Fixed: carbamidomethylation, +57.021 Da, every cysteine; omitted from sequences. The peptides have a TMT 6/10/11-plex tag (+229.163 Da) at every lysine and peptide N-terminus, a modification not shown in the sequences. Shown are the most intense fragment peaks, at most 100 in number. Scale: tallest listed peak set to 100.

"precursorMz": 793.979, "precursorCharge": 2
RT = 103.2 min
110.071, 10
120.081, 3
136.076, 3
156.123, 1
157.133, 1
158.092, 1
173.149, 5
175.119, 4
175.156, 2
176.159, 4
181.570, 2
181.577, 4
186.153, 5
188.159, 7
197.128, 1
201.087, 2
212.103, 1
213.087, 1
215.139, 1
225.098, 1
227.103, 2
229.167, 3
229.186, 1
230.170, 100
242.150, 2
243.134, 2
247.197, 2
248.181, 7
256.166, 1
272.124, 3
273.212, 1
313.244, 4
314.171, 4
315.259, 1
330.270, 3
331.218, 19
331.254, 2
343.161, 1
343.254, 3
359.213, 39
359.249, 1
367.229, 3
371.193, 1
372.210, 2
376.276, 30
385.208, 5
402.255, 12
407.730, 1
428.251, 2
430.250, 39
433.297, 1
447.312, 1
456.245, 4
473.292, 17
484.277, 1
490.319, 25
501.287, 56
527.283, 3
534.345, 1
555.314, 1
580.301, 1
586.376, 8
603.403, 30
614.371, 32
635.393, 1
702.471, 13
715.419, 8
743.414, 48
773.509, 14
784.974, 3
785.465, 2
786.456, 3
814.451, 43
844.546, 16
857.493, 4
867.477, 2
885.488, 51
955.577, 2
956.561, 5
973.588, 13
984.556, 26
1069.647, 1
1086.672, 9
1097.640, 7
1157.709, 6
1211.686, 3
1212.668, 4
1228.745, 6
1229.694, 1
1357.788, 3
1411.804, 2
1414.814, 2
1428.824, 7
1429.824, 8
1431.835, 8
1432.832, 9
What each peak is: y1 +K at 376.276; y2 +N at 490.319; y3 +L at 603.403; y4 +V at 702.471; y5 +A at 773.509; y6 +A at 844.546; y7 +E at 973.588; y8 +L at 1086.672; y9 +A at 1157.709; y10 +A at 1228.745; b1 +E at 359.213; b2 +A at 430.250; b3 +A at 501.287; b4 +L at 614.371; b5 +E at 743.414; b6 +A at 814.451; b7 +A at 885.488; b8 +V at 984.556; b9 +L at 1097.640; b10 +N at 1211.686; y1-NH3 at 359.249; y3-NH3 at 586.376; y7-H2O at 955.577; y7-NH3 at 956.561; y8-NH3 at 1069.647; b7-H2O at 867.477; a1 at 331.218; a2 at 402.255; a3 at 473.292; a5 at 715.419; a6 at 786.456; a7 at 857.493; parent-H2O^2+ at 784.974; parent-NH3^2+ at 785.465; internal-EA at 201.087; internal-LE-CO at 215.139; internal-AAV at 242.150; internal-LE at 243.134; internal-AAL at 256.166; internal-EAA at 272.124; internal-ALE at 314.171; internal-EAAV at 371.193; internal-AALE at 385.208; tag ion at 230.170
Interpretation: EAALEAAVLNK
Confidence in the match: 0.99
PTMs: only the fixed ones
Protein match: Constitutive coactivator of PPAR-gamma-like protein 1 (FAM120A, Q6A0A9)

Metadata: Sampled organism(s): Mus musculus. The sample: strain: C57BL/6J background; material: hippocampus; time: postnatal day 20; extract: total proteome (phospho-enrichment flow-through), high-pH reversed-phase fraction; tmt mix: 5 control and 5 Ndr1/2 double knockout hippocampi; fraction: high-pH fraction 4. Protease: trypsin. Instrument: Orbitrap Eclipse; fragmentation: HCD.